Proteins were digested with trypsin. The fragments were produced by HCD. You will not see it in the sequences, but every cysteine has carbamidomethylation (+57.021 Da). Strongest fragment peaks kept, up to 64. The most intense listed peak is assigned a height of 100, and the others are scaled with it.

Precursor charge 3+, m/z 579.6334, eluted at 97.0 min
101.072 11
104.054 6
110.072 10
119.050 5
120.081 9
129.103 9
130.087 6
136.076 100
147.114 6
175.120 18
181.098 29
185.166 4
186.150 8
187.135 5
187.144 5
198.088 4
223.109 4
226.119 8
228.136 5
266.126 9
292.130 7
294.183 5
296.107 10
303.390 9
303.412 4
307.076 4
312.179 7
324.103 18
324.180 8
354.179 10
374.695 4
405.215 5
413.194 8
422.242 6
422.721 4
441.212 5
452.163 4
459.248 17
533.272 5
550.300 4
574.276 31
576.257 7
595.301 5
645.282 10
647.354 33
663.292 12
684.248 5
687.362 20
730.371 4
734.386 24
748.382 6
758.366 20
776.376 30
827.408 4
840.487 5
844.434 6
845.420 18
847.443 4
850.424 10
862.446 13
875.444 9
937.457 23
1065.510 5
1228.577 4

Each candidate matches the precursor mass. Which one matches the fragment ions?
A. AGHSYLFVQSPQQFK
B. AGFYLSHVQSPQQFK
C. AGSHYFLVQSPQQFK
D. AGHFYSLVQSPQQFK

D
How many b and y ions does each candidate match? 11 for A, 10 for B, 11 for C and 14 for D.

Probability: 0.99
Assignments: {"imm Y": 136.076, "y5": 647.354, "b7": 776.376, "y6": 734.386, "b7-H2O": 758.366, "y7-NH3": 845.420, "y7": 862.446, "b6": 663.292, "a2": 101.072, "imm H": 110.072, "b6-H2O": 645.282, "internal-PQQ": 354.179, "imm F": 120.081, "b3": 266.126, "b8": 875.444, "y1-H2O": 129.103, "y5++": 324.180, "b4": 413.194, "internal-PQ": 226.119, "b5": 576.257, "y7-H2O": 844.434, "y3": 422.242, "a7": 748.382, "y1": 147.114, "y1-NH3": 130.087, "y4-NH3": 533.272, "internal-QSPQ": 441.212, "y3-NH3": 405.215, "y2": 294.183, "internal-VQ": 228.136, "y4": 550.300, "y7-H2O++": 422.721}